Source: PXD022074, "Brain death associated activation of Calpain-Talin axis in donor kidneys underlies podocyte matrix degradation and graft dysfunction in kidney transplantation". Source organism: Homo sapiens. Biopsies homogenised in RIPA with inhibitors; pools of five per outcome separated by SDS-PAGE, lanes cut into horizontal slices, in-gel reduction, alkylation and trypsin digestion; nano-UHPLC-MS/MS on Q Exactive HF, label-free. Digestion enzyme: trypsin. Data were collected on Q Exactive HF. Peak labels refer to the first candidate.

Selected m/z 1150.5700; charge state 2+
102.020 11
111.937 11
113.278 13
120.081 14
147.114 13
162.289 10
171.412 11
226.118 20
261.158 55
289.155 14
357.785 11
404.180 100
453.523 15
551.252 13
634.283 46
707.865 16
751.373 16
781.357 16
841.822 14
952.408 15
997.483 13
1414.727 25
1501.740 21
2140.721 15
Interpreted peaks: 147.114: y1 +K | 261.158: y2 +N | 1414.727: y12 | 707.865: y12(2+) | 1501.740: y13 +S | 751.373: y13(2+) | 289.155: b2 +(ac)-VF | 404.180: b3 +D | 551.252: b4 +F | 997.483: y17-H2O(2+) | 634.283: b5-H2O | 781.357: b6-H2O | 120.081: immonium F
Proposed peptides:
- (ac)-VFDFTFSPEEMKQLNALNK - toss-up, 40%